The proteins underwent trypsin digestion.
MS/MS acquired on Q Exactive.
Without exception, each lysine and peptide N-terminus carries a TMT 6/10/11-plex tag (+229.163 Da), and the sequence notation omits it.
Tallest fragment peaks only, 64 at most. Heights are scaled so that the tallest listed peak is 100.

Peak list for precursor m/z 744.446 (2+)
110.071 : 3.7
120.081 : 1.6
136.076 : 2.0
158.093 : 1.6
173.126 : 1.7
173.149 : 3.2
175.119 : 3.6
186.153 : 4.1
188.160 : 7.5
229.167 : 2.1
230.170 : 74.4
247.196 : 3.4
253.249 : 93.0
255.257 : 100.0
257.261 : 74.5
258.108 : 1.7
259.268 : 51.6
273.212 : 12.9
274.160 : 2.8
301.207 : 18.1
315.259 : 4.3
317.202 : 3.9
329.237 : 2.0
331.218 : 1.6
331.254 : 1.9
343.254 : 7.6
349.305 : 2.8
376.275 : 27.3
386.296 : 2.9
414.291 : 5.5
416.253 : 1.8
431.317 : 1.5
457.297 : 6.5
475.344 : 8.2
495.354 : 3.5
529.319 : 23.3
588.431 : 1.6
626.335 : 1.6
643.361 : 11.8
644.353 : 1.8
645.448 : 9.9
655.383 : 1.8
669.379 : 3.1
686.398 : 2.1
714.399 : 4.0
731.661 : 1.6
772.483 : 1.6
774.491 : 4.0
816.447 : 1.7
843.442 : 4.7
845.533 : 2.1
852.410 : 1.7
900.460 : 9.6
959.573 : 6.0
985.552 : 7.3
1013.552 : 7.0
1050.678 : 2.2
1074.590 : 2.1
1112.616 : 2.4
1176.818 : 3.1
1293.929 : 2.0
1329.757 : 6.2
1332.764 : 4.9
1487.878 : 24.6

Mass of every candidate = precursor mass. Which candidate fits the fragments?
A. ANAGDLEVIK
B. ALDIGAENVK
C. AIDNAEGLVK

The peptide is AIDNAEGLVK (C). Looking at matched b and y ions, we get 5 for A, 9 for B and 17 for C.

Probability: 0.99
Peak identities:
  230.170 whole tag
  258.108 int AEG
  273.212 a1+
  301.207 b1+
  376.275 y1+
  386.296 a2+
  414.291 b2+
  475.344 y2+
  529.319 b3+
  588.431 y3+
  626.335 b4-NH3+
  643.361 b4+
  645.448 y4+
  714.399 b5+
  774.491 y5+
  843.442 b6+
  845.533 y6+
  900.460 b7+
  959.573 y7+
  985.552 a8+
  1013.552 b8+
  1074.590 y8+
  1112.616 b9+
  1487.878 parent+